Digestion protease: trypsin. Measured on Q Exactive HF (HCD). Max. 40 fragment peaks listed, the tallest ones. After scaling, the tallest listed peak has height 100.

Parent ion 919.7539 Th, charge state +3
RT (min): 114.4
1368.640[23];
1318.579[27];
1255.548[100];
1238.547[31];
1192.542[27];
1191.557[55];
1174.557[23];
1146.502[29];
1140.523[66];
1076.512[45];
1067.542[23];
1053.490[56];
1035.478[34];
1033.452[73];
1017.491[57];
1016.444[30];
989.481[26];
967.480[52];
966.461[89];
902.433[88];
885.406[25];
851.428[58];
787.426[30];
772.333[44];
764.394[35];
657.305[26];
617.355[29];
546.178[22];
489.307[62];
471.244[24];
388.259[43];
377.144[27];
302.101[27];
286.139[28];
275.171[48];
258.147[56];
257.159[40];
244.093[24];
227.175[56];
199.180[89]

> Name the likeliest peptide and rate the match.
- LLEDGEDFNLGDALDSSN[+0.9840]SM[+15.9949]QTIQK: very high

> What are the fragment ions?
y11+ = 1255.548 | a2+ = 199.180 | y8+ = 966.461 | b9+ = 1033.452 | y10+ = 1140.523 | y4+ = 489.307 | y7+ = 851.428 | b2+ = 227.175 | y9+ = 1053.490 | y2-NH3+ = 258.147 | y2+ = 275.171 | b7+ = 772.333 | y3+ = 388.259 | y2-H2O+ = 257.159 | y6+ = 764.394 | y9-H2O+ = 1035.478 | y7-CH4SO+ = 787.426 | y5+ = 617.355 | internal-LGD = 286.139 | b12+ = 1318.579 | internal-EDG = 302.101 | internal-DFN = 377.144 | b6+ = 657.305 | internal-GDA = 244.093 | b4+ = 471.244 | y12+ = 1368.640

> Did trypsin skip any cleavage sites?
Zero.

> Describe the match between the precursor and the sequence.
Against the calculated m/z of 919.7518, the error is +2.3 ppm.

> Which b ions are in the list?
b2, b4, b6, b7, b9 and b12.

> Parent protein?
Keratin, type I cytoskeletal 18 (KRT18, P05783), residues 383 to 407.